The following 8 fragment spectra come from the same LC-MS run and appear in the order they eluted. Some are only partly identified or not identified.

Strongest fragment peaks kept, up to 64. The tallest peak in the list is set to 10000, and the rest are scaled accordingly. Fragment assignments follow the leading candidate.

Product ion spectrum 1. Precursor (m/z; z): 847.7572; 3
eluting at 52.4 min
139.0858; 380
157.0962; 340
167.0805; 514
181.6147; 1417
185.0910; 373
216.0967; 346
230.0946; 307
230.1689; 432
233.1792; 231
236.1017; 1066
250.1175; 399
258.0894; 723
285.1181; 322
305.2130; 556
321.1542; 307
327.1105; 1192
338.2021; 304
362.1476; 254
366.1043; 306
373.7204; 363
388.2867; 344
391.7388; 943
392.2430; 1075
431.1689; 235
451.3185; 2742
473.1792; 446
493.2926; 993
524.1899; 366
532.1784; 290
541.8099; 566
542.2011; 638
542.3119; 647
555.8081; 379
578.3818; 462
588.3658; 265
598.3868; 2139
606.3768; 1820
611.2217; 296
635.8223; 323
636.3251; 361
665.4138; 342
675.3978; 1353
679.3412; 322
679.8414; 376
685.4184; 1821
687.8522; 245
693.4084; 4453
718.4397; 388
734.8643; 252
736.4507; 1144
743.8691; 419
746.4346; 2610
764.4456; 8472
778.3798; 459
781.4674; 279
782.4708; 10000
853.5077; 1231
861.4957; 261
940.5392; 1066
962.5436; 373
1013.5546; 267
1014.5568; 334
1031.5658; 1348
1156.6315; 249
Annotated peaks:
y1+ +K[TMTpro]: 451.3185
y2+ +F: 598.3868
y3+ +S: 685.4184
y4+ +P: 782.4708
y4++: 391.7388
y5+ +A: 853.5077
y6+ +S: 940.5392
b1+ +[TMTpro]-S: 392.2430
b2+ +T: 493.2926
b3+ +L: 606.3768
b4+ +S: 693.4084
b5+ +A: 764.4456
b6+ +P: 861.4957
b7+ +T: 962.5436
b3-H2O+: 588.3658
b4-H2O+: 675.3978
b5-H2O+: 746.4346
b8-H3PO4+: 1031.5658
a3+: 578.3818
a4+: 665.4138
a5+: 736.4507
internal PS-CO: 157.0962
internal PS-H2O: 167.0805
internal PS: 185.0910
internal SQ: 216.0967
internal PC[Carbamidomethyl]-CO: 230.0946
internal PC[Carbamidomethyl]: 258.0894
internal PTS[Phospho]: 366.1043
internal PC[Carbamidomethyl]SQ: 473.1792
cleaved tag: 305.2130
Suggested sequence: [TMTpro]-STLSAPTS[Phospho]PC[Carbamidomethyl]SQSAPSFK[TMTpro] (fairly confident); alternatively [TMTpro]-STLSAPTSPC[Carbamidomethyl]S[Phospho]QSAPSFK[TMTpro] (doubtful)
The doubt is over which residue is modified.
Calculated mass: 2540.2479 Da; Mass error: +0.7 ppm; Organism: Homo sapiens

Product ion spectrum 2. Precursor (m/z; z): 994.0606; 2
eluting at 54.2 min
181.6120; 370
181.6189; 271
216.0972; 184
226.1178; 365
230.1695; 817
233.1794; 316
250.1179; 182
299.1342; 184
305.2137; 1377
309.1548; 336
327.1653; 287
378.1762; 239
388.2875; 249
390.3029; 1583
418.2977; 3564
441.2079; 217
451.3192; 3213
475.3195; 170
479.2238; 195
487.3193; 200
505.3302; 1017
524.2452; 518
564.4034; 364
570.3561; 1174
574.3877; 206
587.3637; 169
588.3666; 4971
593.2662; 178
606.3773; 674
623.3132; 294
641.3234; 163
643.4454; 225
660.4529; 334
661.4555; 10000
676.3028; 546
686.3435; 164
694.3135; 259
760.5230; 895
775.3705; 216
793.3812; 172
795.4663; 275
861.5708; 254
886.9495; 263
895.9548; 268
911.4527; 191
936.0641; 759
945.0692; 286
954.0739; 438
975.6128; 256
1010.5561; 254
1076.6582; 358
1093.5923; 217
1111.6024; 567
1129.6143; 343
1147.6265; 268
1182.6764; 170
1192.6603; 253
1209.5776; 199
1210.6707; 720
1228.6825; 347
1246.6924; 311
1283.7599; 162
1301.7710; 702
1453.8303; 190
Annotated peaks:
y1+ +K[TMTpro]: 451.3192
y2+ +I: 564.4034
y3+ +P: 661.4555
y4+ +V: 760.5230
y5+ +T: 861.5708
y6+ +N: 975.6128
y7+ +T: 1076.6582
y9+ +PQ: 1301.7710
b1+ +[TMTpro]-I: 418.2977
b2+ +S: 505.3302
b3+ +T[Phospho]: 686.3435
b5+ +PQ: 911.4527
y3-H2O+: 643.4454
y9-H2O+: 1283.7599
b2-H2O+: 487.3193
b3-H3PO4+: 588.3666
b8-H3PO4+: 1129.6143
b8-H2O+: 1209.5776
b9-H3PO4+: 1228.6825
a1+: 390.3029
precursor-H3PO4++: 945.0692
internal TN: 216.0972
internal PQ: 226.1178
internal PQT-H2O: 309.1548
internal PQT: 327.1653
internal PQTN: 441.2079
internal PQTNTV: 641.3234
cleaved tag: 305.2137
Suggested sequence: [TMTpro]-IST[Phospho]PQTNTVPIK[TMTpro] (confident)
Calculated mass: 1986.1048 Da; Mass error: +0.9 ppm; Organism: Homo sapiens

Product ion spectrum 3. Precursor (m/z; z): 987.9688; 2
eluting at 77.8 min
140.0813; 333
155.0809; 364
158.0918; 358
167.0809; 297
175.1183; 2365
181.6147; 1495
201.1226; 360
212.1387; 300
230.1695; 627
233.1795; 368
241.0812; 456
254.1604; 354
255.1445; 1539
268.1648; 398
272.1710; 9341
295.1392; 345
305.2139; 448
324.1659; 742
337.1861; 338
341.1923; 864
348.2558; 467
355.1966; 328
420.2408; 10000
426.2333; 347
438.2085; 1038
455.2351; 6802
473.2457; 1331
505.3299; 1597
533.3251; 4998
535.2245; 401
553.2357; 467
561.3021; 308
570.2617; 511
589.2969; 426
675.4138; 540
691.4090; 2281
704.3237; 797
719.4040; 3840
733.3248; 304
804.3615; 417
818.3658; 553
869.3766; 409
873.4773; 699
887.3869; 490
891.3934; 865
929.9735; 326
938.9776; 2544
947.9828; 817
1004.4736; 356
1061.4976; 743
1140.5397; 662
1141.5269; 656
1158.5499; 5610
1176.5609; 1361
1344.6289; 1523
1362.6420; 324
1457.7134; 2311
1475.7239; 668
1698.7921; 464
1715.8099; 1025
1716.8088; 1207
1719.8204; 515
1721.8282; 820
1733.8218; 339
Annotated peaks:
y1+ +R: 175.1183
y2+ +P: 272.1710
b1+ +[TMTpro]-D: 420.2408
b2+ +I: 533.3251
b3+ +W: 719.4040
b5+ +PG: 873.4773
y1-NH3+: 158.0918
y2-H2O+: 254.1604
y2-NH3+: 255.1445
y3-H3PO4+: 341.1923
y4-H3PO4+: 455.2351
y5-H3PO4+: 570.2617
y6-H3PO4+: 733.3248
y7-H3PO4+: 804.3615
y8-H3PO4+: 891.3934
y9-H3PO4+: 1004.4736
y10-H3PO4+: 1061.4976
y11-H3PO4+: 1158.5499
y12-H3PO4+: 1344.6289
y13-H3PO4+: 1457.7134
a2+: 505.3299
a3+: 691.4090
precursor-H3PO4++: 938.9776
internal PG: 155.0809
internal LS: 201.1226
internal PGL: 268.1648
internal PGLS: 355.1966
internal PGLSA: 426.2333
internal PGLSAY: 589.2969
cleaved tag: 305.2139
Suggested sequence: [TMTpro]-DIWPGLSAYDNS[Phospho]PR (confident)
Calculated mass: 1973.9209 Da; Mass error: +1.1 ppm; Organism: Homo sapiens

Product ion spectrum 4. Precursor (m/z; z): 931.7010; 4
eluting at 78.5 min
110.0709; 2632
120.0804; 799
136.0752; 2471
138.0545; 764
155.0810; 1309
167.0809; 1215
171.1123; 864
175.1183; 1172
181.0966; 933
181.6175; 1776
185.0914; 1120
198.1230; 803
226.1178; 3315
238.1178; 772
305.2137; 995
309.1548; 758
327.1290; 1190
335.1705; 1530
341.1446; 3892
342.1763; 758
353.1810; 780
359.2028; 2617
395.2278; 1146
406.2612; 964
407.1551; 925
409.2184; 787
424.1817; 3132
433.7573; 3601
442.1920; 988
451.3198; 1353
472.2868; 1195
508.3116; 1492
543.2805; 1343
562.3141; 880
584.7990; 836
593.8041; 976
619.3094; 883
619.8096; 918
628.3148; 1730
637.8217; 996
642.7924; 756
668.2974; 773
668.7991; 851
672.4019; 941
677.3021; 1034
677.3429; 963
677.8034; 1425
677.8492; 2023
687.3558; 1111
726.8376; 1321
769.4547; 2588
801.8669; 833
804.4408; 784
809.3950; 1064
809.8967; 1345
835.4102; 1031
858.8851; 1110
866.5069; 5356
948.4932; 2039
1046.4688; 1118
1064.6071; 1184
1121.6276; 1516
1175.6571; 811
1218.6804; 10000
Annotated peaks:
y1+ +R: 175.1183
y3+ +PS: 359.2028
y4+ +L: 472.2868
y6+ +SI: 672.4019
y7+ +P: 769.4547
y8+ +P: 866.5069
y8++: 433.7573
y10+ +PT: 1064.6071
y11+ +G: 1121.6276
y12+ +P: 1218.6804
b1+ +[TMTpro]-T: 406.2612
b7+: 1046.4688
b9++ +HT: 642.7924
y3-NH3+: 342.1763
b3-H3PO4+: 562.3141
b4-H3PO4+: 677.3429
b6-H3PO4+: 835.4102
b7-H3PO4+: 948.4932
b8-H3PO4++: 543.2805
b9-H3PO4++: 593.8041
b10-H2O++: 677.3021
b11-H2O++: 726.8376
b13-H3PO4++: 809.3950
internal PG: 155.0810
internal PS-H2O: 167.0809
internal PS: 185.0914
internal PQ-CO: 198.1230
internal PQ: 226.1178
internal PQD: 341.1446
internal PGPT: 353.1810
internal PPSI: 395.2278
internal SALH: 409.2184
internal PQDT: 442.1920
internal PPSIL: 508.3116
Imm-H: 110.0709
Imm-Y: 136.0752
cleaved tag: 305.2137
b10-H2O++ iso1: 677.8034
b13-H3PO4++ iso1: 809.8967
Suggested sequence: [TMTpro]-TS[Phospho]SDSALHTSVMNPSPQDTYPGPTPPSILPSR as its M+2 isotope (tentative); alternatively [TMTpro]-TSS[Phospho]DSALHTSVMNPSPQDTYPGPTPPSILPSR as its M+2 isotope (doubtful); alternatively [TMTpro]-TSSDS[Phospho]ALHTSVMNPSPQDTYPGPTPPSILPSR as its M+2 isotope (doubtful)
The doubt is over which residue is modified.
Organism: Homo sapiens

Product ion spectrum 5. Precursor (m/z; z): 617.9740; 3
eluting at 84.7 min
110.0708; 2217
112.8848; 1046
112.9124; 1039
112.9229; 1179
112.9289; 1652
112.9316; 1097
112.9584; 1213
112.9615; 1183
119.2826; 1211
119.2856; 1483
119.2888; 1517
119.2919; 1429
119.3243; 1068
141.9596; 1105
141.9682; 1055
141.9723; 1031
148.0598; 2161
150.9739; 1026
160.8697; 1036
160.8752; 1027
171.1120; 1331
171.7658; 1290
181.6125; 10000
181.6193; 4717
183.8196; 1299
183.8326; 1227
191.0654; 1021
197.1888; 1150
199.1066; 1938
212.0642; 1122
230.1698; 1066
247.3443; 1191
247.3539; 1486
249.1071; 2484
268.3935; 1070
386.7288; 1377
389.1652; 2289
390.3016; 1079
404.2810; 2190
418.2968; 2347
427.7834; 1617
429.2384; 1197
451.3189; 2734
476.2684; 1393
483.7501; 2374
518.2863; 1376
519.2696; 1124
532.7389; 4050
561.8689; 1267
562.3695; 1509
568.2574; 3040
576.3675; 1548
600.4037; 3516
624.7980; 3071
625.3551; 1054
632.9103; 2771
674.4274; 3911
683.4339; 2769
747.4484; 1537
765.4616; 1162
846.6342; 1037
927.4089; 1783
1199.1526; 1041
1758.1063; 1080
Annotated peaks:
y1+ +E: 148.0598
y2+ +T: 249.1071
b6+: 927.4089
b7++ +H: 532.7389
b8++ +A: 568.2574
b9++ +L: 624.7980
b3-H3PO4+: 518.2863
b7-H3PO4++: 483.7501
b8-H3PO4++: 519.2696
Imm-H: 110.0708
Suggested sequence: [TMTpro]-GSS[Phospho]PDVHALLEITE (fairly confident); alternatively [TMTpro]-GS[Phospho]SPDVHALLEITE (doubtful)
The doubt is over which residue is modified.
Calculated mass: 1850.8988 Da; Mass error: +0.8 ppm; Organism: Homo sapiens

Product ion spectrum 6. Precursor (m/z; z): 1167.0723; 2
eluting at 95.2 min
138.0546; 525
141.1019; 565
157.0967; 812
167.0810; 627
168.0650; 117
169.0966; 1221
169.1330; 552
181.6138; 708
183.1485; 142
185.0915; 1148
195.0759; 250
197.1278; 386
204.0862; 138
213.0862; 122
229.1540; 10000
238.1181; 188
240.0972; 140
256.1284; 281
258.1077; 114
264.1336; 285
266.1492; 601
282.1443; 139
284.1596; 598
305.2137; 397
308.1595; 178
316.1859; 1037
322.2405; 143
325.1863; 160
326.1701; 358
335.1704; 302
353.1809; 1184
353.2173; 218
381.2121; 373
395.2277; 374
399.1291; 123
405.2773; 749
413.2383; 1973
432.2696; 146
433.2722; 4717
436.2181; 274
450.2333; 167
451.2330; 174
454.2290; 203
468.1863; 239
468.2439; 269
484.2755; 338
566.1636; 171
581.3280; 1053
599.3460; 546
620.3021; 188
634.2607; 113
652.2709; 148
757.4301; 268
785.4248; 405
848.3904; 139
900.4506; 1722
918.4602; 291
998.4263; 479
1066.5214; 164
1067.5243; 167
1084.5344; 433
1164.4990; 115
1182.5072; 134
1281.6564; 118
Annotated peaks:
y2+ +PL: 229.1540
y3+ +S: 316.1859
y4+ +P: 413.2383
y5+ +A: 484.2755
y6+ +P: 581.3280
b1+ +[TMTpro]-Q: 433.2722
b5+: 998.4263
b7+ +PS: 1182.5072
y4-H2O+: 395.2277
b3-H3PO4+: 599.3460
b4-H3PO4+: 785.4248
b5-H3PO4+: 900.4506
b7-H3PO4+: 1084.5344
b7-H2O+: 1164.4990
a1+: 405.2773
internal PA-CO: 141.1019
internal PS-CO: 157.0967
internal PS-H2O: 167.0810
internal PA: 169.0966
internal PV-CO: 169.1330
internal PS: 185.0915
internal PV: 197.1278
internal DP: 213.0862
internal APS-H2O: 238.1181
internal APS: 256.1284
internal PSP-H2O: 264.1336
internal PAP: 266.1492
internal PSP: 282.1443
internal SPV: 284.1596
internal PAPS: 353.1809
internal PSPV: 381.2121
internal PAPSP: 450.2333
internal PSPVS: 468.2439
internal PS[Phospho]WD: 566.1636
cleaved tag: 305.2137
Suggested sequence: [TMTpro]-QPS[Phospho]WDPSPVSSTVPAPSPL (fairly confident)
Calculated mass: 2332.1313 Da; Mass error: -0.5 ppm; Organism: Homo sapiens

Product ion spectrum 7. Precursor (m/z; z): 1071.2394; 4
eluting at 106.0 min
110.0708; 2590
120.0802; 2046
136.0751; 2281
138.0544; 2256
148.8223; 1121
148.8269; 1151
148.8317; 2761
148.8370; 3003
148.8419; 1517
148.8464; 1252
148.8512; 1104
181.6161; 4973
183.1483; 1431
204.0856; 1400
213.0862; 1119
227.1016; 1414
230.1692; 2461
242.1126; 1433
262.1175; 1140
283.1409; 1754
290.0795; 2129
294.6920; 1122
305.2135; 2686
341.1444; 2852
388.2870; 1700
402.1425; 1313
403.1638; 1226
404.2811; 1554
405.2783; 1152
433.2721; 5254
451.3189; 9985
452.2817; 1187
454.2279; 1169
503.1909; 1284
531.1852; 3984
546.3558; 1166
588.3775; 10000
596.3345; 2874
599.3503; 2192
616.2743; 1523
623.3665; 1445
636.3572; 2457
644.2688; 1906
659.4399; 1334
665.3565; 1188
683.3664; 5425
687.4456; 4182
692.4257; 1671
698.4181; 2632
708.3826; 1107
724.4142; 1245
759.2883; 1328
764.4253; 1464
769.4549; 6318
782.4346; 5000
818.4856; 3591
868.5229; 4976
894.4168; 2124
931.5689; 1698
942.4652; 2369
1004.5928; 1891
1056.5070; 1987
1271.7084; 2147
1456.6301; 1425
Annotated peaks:
y1+ +K[TMTpro]: 451.3189
y2+ +H: 588.3775
y2++: 294.6920
y3+ +V: 687.4456
y4+ +M: 818.4856
y5+ +L: 931.5689
y8+ +PDQ: 1271.7084
y8++: 636.3572
y10++ +GS: 708.3826
b1+ +[TMTpro]-Q: 433.2721
b2+ +Y: 596.3345
b3+ +S: 683.3664
b4+ +V: 782.4346
b5+ +C[Carbamidomethyl]: 942.4652
b6+ +N: 1056.5070
b3-H2O+: 665.3565
b4-H2O+: 764.4253
b10-H3PO4+: 1456.6301
a1+: 405.2783
internal PD: 213.0862
internal PGS: 242.1126
internal FN: 262.1175
internal C[Carbamidomethyl]E: 290.0795
internal PDQ: 341.1444
internal PGSC[Carbamidomethyl]: 402.1425
internal C[Carbamidomethyl]EI: 403.1638
internal PDQL: 454.2279
internal PGSC[Carbamidomethyl]E: 531.1852
internal PGSC[Carbamidomethyl]EI: 644.2688
Imm-H: 110.0708
Imm-F: 120.0802
Imm-Y: 136.0751
cleaved tag: 305.2135
Suggested sequence: [TMTpro]-QYSVC[Carbamidomethyl]NSEDS[Phospho]PGSC[Carbamidomethyl]EILYFNMGSPDQLMVHK[TMTpro] as its M+1 isotope (leaning); alternatively [TMTpro]-QYSVC[Carbamidomethyl]NS[Phospho]EDSPGSC[Carbamidomethyl]EILYFNMGSPDQLMVHK[TMTpro] as its M+1 isotope (doubtful)
The doubt is over which residue is modified.
Organism: Homo sapiens

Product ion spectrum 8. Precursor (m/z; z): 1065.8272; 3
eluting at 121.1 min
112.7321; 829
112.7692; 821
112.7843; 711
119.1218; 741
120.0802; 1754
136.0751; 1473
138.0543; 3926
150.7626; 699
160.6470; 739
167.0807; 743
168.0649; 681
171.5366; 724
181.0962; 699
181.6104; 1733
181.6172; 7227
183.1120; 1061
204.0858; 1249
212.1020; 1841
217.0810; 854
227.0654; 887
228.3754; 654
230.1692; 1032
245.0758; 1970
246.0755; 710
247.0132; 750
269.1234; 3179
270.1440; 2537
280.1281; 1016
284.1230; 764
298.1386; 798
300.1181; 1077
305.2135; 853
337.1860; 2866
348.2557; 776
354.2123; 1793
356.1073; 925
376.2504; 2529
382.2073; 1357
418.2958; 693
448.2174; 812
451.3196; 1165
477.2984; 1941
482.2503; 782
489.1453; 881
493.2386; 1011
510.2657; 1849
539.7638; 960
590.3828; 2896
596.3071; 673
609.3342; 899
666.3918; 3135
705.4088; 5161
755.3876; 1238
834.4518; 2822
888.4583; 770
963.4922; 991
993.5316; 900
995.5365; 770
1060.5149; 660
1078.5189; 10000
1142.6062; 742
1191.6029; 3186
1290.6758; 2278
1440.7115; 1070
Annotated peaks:
y2+ +NF: 280.1281
y8+: 888.4583
b1+ +[TMTpro]-A: 376.2504
b2+ +T: 477.2984
b3+ +L: 590.3828
b4+ +D: 705.4088
b5+ +E: 834.4518
b6+ +E: 963.4922
b7+ +D: 1078.5189
b8+ +L: 1191.6029
b9+ +V: 1290.6758
b7-H2O+: 1060.5149
a1+: 348.2557
internal PNG: 269.1234
internal PNGL: 382.2073
internal DEED: 489.1453
internal PNGLQ: 510.2657
internal PNGLQV: 609.3342
Imm-F: 120.0802
Imm-Y: 136.0751
cleaved tag: 305.2135
Suggested sequence: [TMTpro]-ATLDEEDLVDS[Phospho]LSEGDAYPNGLQVNF (tentative); alternatively [TMTpro]-ATLDEEDLVDSLS[Phospho]EGDAYPNGLQVNF (doubtful); alternatively [TMTpro]-ATLDEEDLVDSLSEGDAY[Phospho]PNGLQVNF (doubtful)
The doubt is over which residue is modified.
Organism: Homo sapiens

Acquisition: The sample originates from Homo sapiens. The study asks how inhibition of Aurora kinase B with barasertib changes protein phosphorylation in wild-type and Cdh1 mutant RPE1 cells. Conditions were multiplexed with TMT16 labelling, and phosphopeptides were enriched and analysed; both runs hold the pooled labelled mix. Conditions of this sample: strain: RPE1; material: cells; tmt mix: wild type and Cdh1 mutant, barasertib and untreated. Digest: trypsin. Instrument: Orbitrap Eclipse; fragmentation: HCD.